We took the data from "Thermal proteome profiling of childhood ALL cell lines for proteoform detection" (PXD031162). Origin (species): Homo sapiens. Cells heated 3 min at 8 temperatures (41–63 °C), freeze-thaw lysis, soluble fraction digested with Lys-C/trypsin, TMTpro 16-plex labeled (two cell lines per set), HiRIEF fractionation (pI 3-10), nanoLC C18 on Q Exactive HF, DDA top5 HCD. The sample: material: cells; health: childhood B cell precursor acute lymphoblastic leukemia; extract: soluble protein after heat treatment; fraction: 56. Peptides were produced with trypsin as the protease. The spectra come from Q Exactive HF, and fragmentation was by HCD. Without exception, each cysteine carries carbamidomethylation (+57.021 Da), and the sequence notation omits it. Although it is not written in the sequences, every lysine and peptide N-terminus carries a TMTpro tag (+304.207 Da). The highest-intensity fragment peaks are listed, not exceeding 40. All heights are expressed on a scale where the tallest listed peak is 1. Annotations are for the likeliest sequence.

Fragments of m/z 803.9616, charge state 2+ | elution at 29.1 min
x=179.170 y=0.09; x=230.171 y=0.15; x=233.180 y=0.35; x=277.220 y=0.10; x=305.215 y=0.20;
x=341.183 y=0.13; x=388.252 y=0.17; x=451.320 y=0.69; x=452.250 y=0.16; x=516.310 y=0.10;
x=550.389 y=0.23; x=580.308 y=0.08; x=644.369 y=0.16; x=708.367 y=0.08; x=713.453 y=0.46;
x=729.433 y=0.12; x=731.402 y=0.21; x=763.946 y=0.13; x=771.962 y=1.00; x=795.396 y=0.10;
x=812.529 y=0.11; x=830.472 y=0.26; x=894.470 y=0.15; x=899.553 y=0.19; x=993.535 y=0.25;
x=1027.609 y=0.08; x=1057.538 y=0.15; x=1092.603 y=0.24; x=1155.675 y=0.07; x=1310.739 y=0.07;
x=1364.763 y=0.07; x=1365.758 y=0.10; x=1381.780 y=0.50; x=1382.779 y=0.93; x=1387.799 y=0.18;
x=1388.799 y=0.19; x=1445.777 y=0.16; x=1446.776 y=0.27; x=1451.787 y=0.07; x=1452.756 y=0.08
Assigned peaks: 305.215 -> intact tag, 451.320 -> y1, 452.250 -> b1, 516.310 -> b2-CH4SO, 550.389 -> y2, 580.308 -> b2, 644.369 -> b3-CH4SO, 708.367 -> b3, 713.453 -> y3, 731.402 -> b4-CH4SO, 771.962 -> prec-CH4SO^2+, 795.396 -> b4, 812.529 -> y4, 830.472 -> b5-CH4SO, 894.470 -> b5, 899.553 -> y5, 993.535 -> b6-CH4SO, 1027.609 -> y6, 1057.538 -> b6, 1092.603 -> b7-CH4SO, 1155.675 -> y7
Best candidate: M(+15.99)QQSVYVK
Confidence in the match: 0.99
Other contenders: n/a
Bond coverage: 7 of 7
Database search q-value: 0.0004
Species: Homo sapiens
Precursor neutral mass: 1605.909 Da
Order not fixed by the main ion series: none